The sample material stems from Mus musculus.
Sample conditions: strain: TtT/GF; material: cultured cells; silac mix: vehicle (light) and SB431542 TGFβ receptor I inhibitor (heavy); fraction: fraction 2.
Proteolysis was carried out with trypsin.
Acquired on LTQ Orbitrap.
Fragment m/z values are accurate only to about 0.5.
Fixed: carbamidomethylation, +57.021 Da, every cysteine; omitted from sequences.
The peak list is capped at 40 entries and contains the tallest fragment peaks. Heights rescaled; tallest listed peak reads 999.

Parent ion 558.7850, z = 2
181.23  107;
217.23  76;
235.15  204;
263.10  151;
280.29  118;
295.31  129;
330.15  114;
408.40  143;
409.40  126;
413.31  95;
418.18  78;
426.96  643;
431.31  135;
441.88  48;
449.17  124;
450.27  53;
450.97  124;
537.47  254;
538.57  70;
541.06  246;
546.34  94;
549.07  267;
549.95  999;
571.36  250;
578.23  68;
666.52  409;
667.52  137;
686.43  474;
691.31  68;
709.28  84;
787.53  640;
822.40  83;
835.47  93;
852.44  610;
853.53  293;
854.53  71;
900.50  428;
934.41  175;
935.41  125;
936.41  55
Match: TDLTDYLNR(+6), probability 0.99
Mods: a heavy SILAC label on R9
Chemical formula: C41[13C]6H75N13O18
Monoisotopic mass: 1115.5554 Da
Intensity explained: 48%
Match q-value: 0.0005
Protein: Cytochrome b-c1 complex subunit 1, mitochondrial (Uqcrc1, Q9CZ13)
Position in protein: 214-222
Species: Mus musculus
Residues whose order the peaks leave open: T1-D2
Identified fragments: {"y1": 181.23, "y2": 295.31, "y3": 408.40, "y4": 571.36, "y5": 686.43, "y6": 787.53, "y7": 900.50, "y7++": 450.97, "b2": 217.23, "b3": 330.15, "b4": 431.31, "b5": 546.34, "b6": 709.28, "b7": 822.40, "y7-H2O++": 441.88, "b4-H2O": 413.31, "b6-H2O": 691.31, "parent-H2O++": 549.95}